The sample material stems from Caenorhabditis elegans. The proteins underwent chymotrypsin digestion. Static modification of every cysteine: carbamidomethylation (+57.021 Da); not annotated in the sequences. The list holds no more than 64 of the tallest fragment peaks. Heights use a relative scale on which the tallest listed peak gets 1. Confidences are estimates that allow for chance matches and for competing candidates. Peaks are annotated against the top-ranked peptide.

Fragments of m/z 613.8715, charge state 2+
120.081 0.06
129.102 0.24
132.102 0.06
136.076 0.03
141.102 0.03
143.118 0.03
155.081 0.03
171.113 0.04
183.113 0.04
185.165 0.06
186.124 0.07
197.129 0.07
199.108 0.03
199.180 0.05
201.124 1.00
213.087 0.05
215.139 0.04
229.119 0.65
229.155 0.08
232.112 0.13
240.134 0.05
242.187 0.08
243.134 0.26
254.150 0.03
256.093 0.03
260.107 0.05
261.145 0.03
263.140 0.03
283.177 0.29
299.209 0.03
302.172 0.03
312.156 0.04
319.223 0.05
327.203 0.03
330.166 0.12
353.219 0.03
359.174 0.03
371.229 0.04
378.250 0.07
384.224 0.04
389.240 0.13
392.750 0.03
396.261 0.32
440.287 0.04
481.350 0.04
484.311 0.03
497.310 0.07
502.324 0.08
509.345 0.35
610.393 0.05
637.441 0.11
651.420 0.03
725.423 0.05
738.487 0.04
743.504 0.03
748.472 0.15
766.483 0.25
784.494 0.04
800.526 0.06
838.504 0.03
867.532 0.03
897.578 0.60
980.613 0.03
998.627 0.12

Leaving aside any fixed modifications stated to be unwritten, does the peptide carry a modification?
Negative.

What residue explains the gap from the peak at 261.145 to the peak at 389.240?
The gap amounts to 128.095; the matching residue is lysine (K) at residue mass 128.095.

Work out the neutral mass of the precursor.
1225.728 Da, from (m/z − 1.00728) × 2.

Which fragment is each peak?
* 132.102 = y1 +L
* 261.145 = y2 +E
* 389.240 = y3 +K
* 502.324 = y4 +I
* 743.504 = y6 +KI
* 800.526 = y7 +G
* 897.578 = y8 +P
* 998.627 = y9 +T
* 229.119 = b2 +DL
* 330.166 = b3 +T
* 725.423 = b7
* 838.504 = b8 +I
* 243.134 = y2-H2O
* 371.229 = y3-H2O
* 484.311 = y4-H2O
* 440.287 = y8-H2O++
* 980.613 = y9-H2O
* 312.156 = b3-H2O
* 201.124 = a2
* 302.172 = a3
* 155.081 = internal PG
* 171.113 = internal TP-CO
* 186.124 = internal GK
* 197.129 = internal LT-H2O
* 199.108 = internal TP
* 215.139 = internal LT
* 242.187 = internal KI
* 283.177 = internal PGK
* 299.209 = internal GKI
* 384.224 = internal TPGK
* 396.261 = internal PGKI
* 509.345 = internal PGKII
* 637.441 = internal PGKIIK

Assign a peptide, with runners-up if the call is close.
DLTPGKIIKEL
P(correct): 0.99

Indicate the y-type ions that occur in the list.
y1, y2, y3, y4, y6, y7, y8 and y9.